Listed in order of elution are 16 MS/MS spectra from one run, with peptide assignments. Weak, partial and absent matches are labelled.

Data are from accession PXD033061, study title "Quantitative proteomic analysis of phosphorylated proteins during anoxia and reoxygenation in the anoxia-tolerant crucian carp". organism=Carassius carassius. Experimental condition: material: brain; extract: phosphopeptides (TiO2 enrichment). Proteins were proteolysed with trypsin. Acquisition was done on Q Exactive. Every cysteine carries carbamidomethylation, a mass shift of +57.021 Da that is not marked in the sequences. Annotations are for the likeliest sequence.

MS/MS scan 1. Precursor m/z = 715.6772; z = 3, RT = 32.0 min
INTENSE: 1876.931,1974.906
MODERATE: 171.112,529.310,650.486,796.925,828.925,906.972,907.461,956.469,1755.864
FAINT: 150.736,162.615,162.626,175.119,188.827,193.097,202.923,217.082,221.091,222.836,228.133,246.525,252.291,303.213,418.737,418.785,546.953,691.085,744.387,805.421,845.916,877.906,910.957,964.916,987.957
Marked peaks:
mz,ion
171.112,b2
175.119,y1
193.097,internal-GY-CO
221.091,internal-GY
228.133,b3
303.213,y2
529.310,y4
828.925,y14-H3PO4(2+)
845.916,y14-CH4SO(2+)
877.906,y14(2+)
987.957,y16(2+)
1876.931,y16-H3PO4
1974.906,y16
Possible sequences:
* AVGYGDQTM(+15.99)LVQRT(+79.97)PEKR, 80%
* AVGYGDQT(+79.97)M(+15.99)LVQRTPEKR, 10%
The peaks do not settle the modification site.
Protein: non-specific serine/threonine protein kinase (LOC113077355, A0A6P6N8M0)

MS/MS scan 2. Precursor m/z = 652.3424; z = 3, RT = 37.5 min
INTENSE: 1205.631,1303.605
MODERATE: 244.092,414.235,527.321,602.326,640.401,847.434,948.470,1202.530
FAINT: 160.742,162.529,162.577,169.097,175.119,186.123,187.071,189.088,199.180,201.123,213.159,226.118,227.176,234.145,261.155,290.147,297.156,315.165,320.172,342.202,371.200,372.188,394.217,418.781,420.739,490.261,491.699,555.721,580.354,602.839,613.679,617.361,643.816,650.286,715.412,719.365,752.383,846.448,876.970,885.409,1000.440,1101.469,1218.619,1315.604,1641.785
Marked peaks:
mz,ion
169.097,b2-NH3
186.123,b2
297.156,b3-H2O
315.165,b3
394.217,y8-H3PO4(2+)
414.235,b4
527.321,b5
617.361,y6
640.401,b6
885.409,y8
1000.440,y9
1101.469,y10
1202.530,y11
1315.604,y12
Possible sequences:
* GKEVIIITTDTS(+79.97)PSGTKK, 85%
* GKEVIIITTDT(+79.97)SPSGTKK, 15%
The peaks do not settle the modification site.
Calculated mass: 1954.0024 Da
Order taken from the database: G1-K2, T11-S12, P13-K18

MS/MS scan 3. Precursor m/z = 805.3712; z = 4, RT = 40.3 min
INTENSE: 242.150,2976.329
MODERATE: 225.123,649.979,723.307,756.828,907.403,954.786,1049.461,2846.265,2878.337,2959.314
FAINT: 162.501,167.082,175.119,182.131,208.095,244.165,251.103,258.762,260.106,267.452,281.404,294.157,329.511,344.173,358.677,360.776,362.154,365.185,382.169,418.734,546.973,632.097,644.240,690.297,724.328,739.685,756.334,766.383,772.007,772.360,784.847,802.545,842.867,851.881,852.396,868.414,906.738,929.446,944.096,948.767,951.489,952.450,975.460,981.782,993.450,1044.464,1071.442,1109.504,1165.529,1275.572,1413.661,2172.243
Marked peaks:
mz,ion
225.123,b2-NH3
242.150,b2
244.165,y2
362.154,y6(2+)
723.307,y6
842.867,y17-H2O(2+)
851.881,y17(2+)
906.738,y26(3+)
907.403,y18-NH3(2+)
951.489,y10-H3PO4
1044.464,y20(2+)
1049.461,y10
1165.529,y22(2+)
2846.265,y27
2959.314,y28-H2O
Possible sequences:
* LQMQSTEAIEEKQPSSGHSTPAGTPQSS(+79.97)PK, 75%
* LQMQSTEAIEEKQPSSGHSTPAGTPQS(+79.97)SPK, 15%
The peaks do not settle the modification site.

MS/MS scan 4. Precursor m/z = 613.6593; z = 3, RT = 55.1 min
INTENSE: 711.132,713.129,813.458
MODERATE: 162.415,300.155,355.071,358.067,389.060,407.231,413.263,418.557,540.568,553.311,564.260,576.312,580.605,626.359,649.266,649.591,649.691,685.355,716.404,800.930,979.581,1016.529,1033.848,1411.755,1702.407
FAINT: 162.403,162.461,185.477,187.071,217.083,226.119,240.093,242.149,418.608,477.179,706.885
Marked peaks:
mz,ion
187.071,b2
300.155,b3
407.231,y8(2+)
576.312,y11-H2O(2+)
716.404,y7
813.458,y8
1411.755,y13
Possible sequences:
* DALQIEEVQPPASGTRK, 90%
Calculated mass: 1837.9534 Da
Protein: Endophilin-B2 (sh3glb2a, A0A6P6PV55)
Order taken from the database: D1-A2, I5-Q9, P11-K17

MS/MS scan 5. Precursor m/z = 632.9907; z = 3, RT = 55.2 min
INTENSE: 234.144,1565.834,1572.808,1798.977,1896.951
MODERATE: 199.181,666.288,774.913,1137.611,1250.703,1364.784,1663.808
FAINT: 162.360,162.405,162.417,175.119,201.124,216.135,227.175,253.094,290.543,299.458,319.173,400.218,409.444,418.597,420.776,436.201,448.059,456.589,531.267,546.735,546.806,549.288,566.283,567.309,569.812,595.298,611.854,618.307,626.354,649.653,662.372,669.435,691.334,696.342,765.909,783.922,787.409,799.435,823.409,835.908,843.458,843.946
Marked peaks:
mz,ion
199.181,a2
201.124,internal-IS
216.135,y2-H2O
227.175,b2
234.144,y2
253.094,internal-DH
400.218,y7(2+)
436.201,y4
531.267,y9(2+)
549.288,y5
595.298,y15(3+)
618.307,b10(2+)
662.372,y6
669.435,b6
765.909,b13-H2O(2+)
774.913,b13(2+)
799.435,y7
823.409,b14-H2O(2+)
835.908,y14(2+)
843.458,y15-H3PO4(2+)
1137.611,b10-H3PO4
1250.703,b11-H3PO4
1565.834,b14-H3PO4
1572.808,y14-H3PO4
1663.808,b14
1896.951,prec
Possible sequences:
* LLGTRKS(+79.97)FDHLISDSK, 75%
* LLGT(+79.97)RKSFDHLISDSK, 25%
The peaks do not settle the modification site.

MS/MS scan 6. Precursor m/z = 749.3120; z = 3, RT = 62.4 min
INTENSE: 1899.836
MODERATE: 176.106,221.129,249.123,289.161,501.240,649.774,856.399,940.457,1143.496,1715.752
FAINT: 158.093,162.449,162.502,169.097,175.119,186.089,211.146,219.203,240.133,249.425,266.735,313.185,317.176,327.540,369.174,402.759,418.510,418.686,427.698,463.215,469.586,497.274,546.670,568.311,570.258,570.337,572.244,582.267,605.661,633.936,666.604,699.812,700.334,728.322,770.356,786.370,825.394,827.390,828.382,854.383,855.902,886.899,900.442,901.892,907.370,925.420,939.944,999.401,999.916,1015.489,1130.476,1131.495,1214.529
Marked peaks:
mz,ion
158.093,y1-NH3
175.119,y1
221.129,a2
249.123,b2
289.161,y2
501.240,y4
570.258,y5-H3PO4
582.267,internal-PSPYH
666.604,y18(3+)
728.322,y14-H3PO4(2+)
827.390,y8-H3PO4
901.892,y17-H3PO4(2+)
907.370,y16(2+)
999.401,y18(2+)
1715.752,y16-H3PO4
1899.836,y18-H3PO4
Possible sequences:
* FTPSPYHGMSSEGSLS(+79.97)PDNR, 70%
* FTPSPYHGMSSEGS(+79.97)LSPDNR, 10%
* FTPSPYHGMS(+79.97)SEGSLSPDNR, 5%
The peaks do not settle the modification site.

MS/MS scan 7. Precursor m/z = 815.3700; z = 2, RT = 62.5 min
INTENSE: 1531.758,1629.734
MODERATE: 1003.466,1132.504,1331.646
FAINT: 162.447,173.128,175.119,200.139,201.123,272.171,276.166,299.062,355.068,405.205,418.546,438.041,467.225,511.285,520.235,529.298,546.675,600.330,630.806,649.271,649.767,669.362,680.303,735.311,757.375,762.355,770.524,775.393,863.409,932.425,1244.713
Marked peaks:
mz,ion
173.128,a2
175.119,y1
201.123,b2
276.166,y2
405.205,y3
511.285,b5-H2O
520.235,y4
529.298,b5
600.330,b6
630.806,y11-H3PO4(2+)
649.271,y5
669.362,b7-H3PO4
762.355,y6
863.409,y7
932.425,y8-H3PO4
1003.466,y9-H3PO4
1132.504,y10-H3PO4
1331.646,y12-H3PO4
1629.734,prec
Possible sequences:
* SLAKEAS(+79.97)TLEDETR, 98%
Calculated mass: 1628.7295 Da
Order taken from the database: S1-L2, A3-E5

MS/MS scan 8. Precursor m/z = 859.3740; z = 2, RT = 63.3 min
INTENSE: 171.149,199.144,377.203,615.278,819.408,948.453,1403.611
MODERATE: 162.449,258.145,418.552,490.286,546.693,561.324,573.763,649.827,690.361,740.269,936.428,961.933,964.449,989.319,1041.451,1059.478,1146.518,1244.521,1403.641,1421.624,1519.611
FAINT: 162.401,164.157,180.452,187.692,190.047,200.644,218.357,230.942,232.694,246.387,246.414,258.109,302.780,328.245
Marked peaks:
mz,ion
171.149,a2
199.144,b2
258.145,y2-H2O
377.203,y3
490.286,y4
561.324,y5
573.763,y10-H3PO4(2+)
690.361,y6
819.408,y7
948.453,y8
1059.478,y9-H2O
1146.518,y10-H3PO4
1421.624,y13-H3PO4
1519.611,y13
Possible sequences:
* VVSSTS(+79.97)EEEEALTEK, 90%
* VVSST(+79.97)SEEEEALTEK, 5%
The peaks do not settle the modification site.
Calculated mass: 1716.7343 Da
Order taken from the database: S3-E7, T13-K15

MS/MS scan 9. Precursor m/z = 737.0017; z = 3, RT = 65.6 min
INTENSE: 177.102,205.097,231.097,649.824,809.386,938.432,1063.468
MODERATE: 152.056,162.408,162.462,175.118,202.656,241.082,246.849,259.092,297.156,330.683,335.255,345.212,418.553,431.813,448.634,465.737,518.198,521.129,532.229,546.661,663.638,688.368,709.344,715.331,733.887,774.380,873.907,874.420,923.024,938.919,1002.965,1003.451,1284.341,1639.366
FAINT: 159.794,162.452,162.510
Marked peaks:
mz,ion
175.118,y1
177.102,a2
205.097,b2
231.097,internal-EE-CO
241.082,internal-EE-H2O
259.092,internal-EE
532.229,y9(2+)
709.344,y12(2+)
809.386,y14(2+)
873.907,y15(2+)
938.432,y16(2+)
1002.965,y17(2+)
1063.468,y9
Possible sequences:
* GFEEEAELLQHQENHAGDR, 90%
Calculated mass: 2207.9832 Da
Order taken from the database: G1-F2, A6-E7, L8-Q10, H11-D18

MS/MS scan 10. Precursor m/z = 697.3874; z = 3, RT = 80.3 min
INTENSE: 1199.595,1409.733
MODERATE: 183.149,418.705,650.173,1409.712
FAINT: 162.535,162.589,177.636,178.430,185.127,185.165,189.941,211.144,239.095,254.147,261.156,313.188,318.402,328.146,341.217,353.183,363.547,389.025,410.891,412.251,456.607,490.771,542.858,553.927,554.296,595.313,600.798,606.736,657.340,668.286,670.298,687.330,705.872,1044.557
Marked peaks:
mz,ion
183.149,internal-PL-CO
185.127,internal-AL
185.165,a2
211.144,internal-PL
254.147,internal-GVP
261.156,y2
313.188,internal-LQA
341.217,b3
412.251,b4
670.298,y6-NH3
687.330,y6
1199.595,y11
1409.733,y13
Possible sequences:
* VLQALGVPLPSEAKPAEENK, 90%
Calculated mass: 2089.1419 Da
Protein: Spermatid perinuclear RNA-binding protein-like isoform X1 (LOC113050891, A0A6P6KCY5)
Order taken from the database: V1-Q3, L5-V7, P8-L9, P10-K14, P15-E18, N19-K20

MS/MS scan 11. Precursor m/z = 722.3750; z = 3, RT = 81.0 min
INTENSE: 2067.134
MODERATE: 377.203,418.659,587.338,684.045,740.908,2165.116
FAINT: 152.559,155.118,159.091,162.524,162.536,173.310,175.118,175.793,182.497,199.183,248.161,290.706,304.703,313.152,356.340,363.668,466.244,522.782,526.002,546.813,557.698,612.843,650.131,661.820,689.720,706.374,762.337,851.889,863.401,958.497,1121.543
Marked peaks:
mz,ion
248.161,b4-H3PO4(2+)
304.703,b5-H3PO4(2+)
377.203,y3
466.244,b7(2+)
522.782,b8(2+)
587.338,y5
612.843,b10-H3PO4(2+)
689.720,prec-H3PO4(3+)
706.374,b5
740.908,b12-H3PO4(2+)
1121.543,y9
2165.116,prec
Possible sequences:
* RRIS(+79.97)LPQLYDQQPITEK, 99%
Calculated mass: 2164.1042 Da
Protein: Diacylglycerol kinase (LOC113066686, A0A6P6MD19)
Order taken from the database: R1-L5, P6-Q7, Y9-Q12, P13-I14, T15-K17

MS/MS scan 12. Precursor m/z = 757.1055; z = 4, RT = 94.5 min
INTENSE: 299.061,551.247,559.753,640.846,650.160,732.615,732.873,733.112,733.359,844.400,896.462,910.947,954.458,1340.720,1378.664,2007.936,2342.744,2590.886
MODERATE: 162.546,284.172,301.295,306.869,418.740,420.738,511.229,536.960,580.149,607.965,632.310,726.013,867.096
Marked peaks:
mz,ion
284.172,y2
511.229,y8(2+)
551.247,y9-NH3(2+)
559.753,y9(2+)
632.310,y5
640.846,b12-H3PO4(2+)
732.615,prec-H3PO4(4+)
732.873,prec-H3PO4(4+) iso1
733.359,y6
844.400,y7-NH3
910.947,b16(2+)
954.458,b17(2+)
1378.664,b12
Possible sequences:
* VRPSS(+79.97)IGHLVDHVIDDSPCQTFSNHK, 45%
* VRPS(+79.97)SIGHLVDHVIDDSPCQTFSNHK, 45%
The peaks do not settle the modification site.

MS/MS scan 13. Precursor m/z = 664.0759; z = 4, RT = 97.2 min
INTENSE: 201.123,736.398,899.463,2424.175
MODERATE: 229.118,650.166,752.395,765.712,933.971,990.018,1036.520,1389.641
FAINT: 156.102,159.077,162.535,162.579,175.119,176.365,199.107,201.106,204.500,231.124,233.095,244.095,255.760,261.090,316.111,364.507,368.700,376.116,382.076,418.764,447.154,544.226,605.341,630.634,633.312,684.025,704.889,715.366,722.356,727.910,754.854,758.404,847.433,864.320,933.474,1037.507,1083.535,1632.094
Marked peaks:
mz,ion
175.119,y1
201.123,a2
229.118,b2
233.095,internal-ME-CO
261.090,internal-ME
316.111,internal-EDA
368.700,y6(2+)
376.116,internal-MED
447.154,internal-MEDA
684.025,y17(3+)
736.398,y6
899.463,y7
933.474,y15(2+)
990.018,y16(2+)
1036.520,y8
Possible sequences:
* DIMEDAIDEKLDTKHYPYISTR, 90%
Calculated mass: 2652.2741 Da
Protein: Syntaxin-binding protein 1 (stxbp1a, A0A6P6IWW0)
Order taken from the database: D1-I2, M3-D5, D8-K14, P17-T21

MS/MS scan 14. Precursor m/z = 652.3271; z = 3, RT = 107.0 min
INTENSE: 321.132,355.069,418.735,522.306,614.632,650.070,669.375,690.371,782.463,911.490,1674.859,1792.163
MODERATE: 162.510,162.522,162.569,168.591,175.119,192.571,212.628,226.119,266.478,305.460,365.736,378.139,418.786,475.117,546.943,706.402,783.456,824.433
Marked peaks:
mz,ion
175.119,y1
378.139,b3
522.306,y4
614.632,y15(3+)
669.375,y5
690.371,y11(2+)
782.463,y6
911.490,y7
Possible sequences:
* LPS(+79.97)PTPENKELFFVTR, 75%
* LPSPT(+79.97)PENKELFFVTR, 15%
The peaks do not settle the modification site.
Protein: Disabled homolog 2-interacting protein-like isoform X1 (LOC113075862, A0A6P6N791)

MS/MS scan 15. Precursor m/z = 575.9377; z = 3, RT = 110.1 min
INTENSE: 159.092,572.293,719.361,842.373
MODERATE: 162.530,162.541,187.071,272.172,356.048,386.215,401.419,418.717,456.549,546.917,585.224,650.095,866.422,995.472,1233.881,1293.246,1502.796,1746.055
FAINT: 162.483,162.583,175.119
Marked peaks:
mz,ion
159.092,imm W
175.119,y1
187.071,internal-GE
272.172,y2
386.215,y3
572.293,y4
585.224,b5-H2O
719.361,y5
842.373,b7-H2O
866.422,y6
995.472,y7
Possible sequences:
* ETGEWKEFFWNPR, 99%
Calculated mass: 1724.7947 Da
Protein: Sodium/potassium-transporting ATPase subunit beta (LOC113065768, A0A6P6M938)
Order taken from the database: E1-K6

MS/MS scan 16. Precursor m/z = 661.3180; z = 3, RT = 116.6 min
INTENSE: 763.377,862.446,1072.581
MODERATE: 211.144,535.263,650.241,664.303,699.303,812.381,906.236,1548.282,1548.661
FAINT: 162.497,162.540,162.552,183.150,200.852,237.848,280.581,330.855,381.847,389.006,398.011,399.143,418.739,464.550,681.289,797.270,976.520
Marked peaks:
mz,ion
183.150,internal-IP-CO
211.144,internal-IP
535.263,y4
664.303,y5
699.303,b7-H3PO4
763.377,y6
797.270,b7
812.381,b8-H3PO4
862.446,y7
1072.581,y9
Possible sequences:
* T(+79.97)QSSGQQIPLVVESCIR, 50%
* TQS(+79.97)SGQQIPLVVESCIR, 20%
* TQSS(+79.97)GQQIPLVVESCIR, 20%
The peaks do not settle the modification site.
Protein: SLIT-ROBO Rho GTPase-activating protein 3-like isoform X3 (LOC113069112, A0A6P6MMC6)